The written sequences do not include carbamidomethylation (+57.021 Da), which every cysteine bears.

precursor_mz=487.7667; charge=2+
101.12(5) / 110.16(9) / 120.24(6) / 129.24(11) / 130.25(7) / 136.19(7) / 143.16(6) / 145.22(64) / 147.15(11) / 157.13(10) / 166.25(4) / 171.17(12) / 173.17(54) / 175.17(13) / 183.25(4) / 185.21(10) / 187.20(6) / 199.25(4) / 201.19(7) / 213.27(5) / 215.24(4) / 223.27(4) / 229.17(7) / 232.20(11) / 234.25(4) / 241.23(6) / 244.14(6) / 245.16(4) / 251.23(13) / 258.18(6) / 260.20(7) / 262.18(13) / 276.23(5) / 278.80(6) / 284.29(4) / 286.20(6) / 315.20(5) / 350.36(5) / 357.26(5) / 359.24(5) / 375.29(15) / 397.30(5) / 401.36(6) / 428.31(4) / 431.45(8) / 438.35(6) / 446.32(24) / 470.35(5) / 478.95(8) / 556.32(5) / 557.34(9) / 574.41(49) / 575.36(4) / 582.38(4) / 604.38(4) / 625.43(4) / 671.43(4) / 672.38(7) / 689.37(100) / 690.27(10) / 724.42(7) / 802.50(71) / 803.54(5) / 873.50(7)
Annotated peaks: 175.17 -> y1 +R, 262.18 -> y2 +S, 375.29 -> y3 +L, 446.32 -> y4 +A, 574.41 -> y5 +Q, 689.37 -> y6 +D, 802.50 -> y7 +I, 873.50 -> y8 +A, 173.17 -> b2 +TA, 286.20 -> b3 +I, 401.36 -> b4 +D, 157.13 -> y1-H2O, 244.14 -> y2-H2O, 357.26 -> y3-H2O, 556.32 -> y5-H2O, 557.34 -> y5-NH3, 671.43 -> y6-H2O, 672.38 -> y6-NH3, 582.38 -> b6-H2O, 145.22 -> a2, 258.18 -> a3, 478.95 -> parent-H2O++, 575.36 -> y5 isotope, 690.27 -> y6 isotope, 803.54 -> y7 isotope
Interpretation: TAIDQALSR
Estimated confidence: high, 99%
Modified residues: none; Formula: C40H71N13O15; Cleavages seen: 8 of 8; Order not fixed by the main ion series: none

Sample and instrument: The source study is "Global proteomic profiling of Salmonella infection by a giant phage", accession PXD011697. Biological source: Salmonella phage SPN3US. Sample details: material: cells; medium: M9CA medium with glucose. Digestion: trypsin. Spectra were acquired on Orbitrap Fusion Lumos. Fragments were measured at unit resolution, so match them within 0.5 m/z.